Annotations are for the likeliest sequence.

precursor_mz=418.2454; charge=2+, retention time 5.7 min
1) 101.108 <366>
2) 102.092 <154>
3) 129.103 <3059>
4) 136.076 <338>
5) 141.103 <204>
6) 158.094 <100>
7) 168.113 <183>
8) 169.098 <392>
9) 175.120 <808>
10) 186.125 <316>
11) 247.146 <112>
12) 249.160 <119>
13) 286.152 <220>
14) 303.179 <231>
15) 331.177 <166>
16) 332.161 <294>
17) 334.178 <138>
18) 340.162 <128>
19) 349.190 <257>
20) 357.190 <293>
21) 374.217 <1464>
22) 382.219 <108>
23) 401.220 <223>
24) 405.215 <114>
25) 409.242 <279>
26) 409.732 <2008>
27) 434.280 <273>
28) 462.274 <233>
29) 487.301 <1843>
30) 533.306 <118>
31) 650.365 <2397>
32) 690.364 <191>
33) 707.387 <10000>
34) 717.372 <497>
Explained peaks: y1 +R 175.120, y2 +Q 303.179, y3 +A 374.217, y4 +I 487.301, y5 +Y 650.365, y6 +G 707.387, b2 +KG 186.125, b3 +Y 349.190, b4 +I 462.274, b5 +A 533.306, y1-NH3 158.094, y2-NH3 286.152, y3-NH3 357.190, y6-NH3 690.364, b2-H2O 168.113, b2-NH3 169.098, b3-H2O 331.177, b3-NH3 332.161, a1 101.108, a4 434.280, precursor-H2O^2 409.242, precursor-NH3^2 409.732, int GYI 334.178, int GYIA 405.215, Y immonium 136.076
Peptide call: KGYIAQR
Conf.: 0.99
Other contenders: n/a
PTMs: none
Precursor error: +6.1 ppm
Explained intensity: 83%
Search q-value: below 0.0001
Organism: Acididesulfobacillus acetoxydans
Neutral mass: 834.476 Da
Residues whose order the peaks leave open: none

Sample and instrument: The sample was taken from Acididesulfobacillus acetoxydans. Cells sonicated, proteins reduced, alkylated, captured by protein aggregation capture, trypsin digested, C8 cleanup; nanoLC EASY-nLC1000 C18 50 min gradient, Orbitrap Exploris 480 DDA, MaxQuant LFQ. Sample details: strain: DSM 29876; material: cells; medium: anoxic basal medium with glycerol and yeast extract; time: mid-exponential phase; treatment: nitrate as electron acceptor (20 mM nitrate). Enzyme used for proteolysis: trypsin. MS instrument: Orbitrap Exploris 480 | fragmentation: HCD.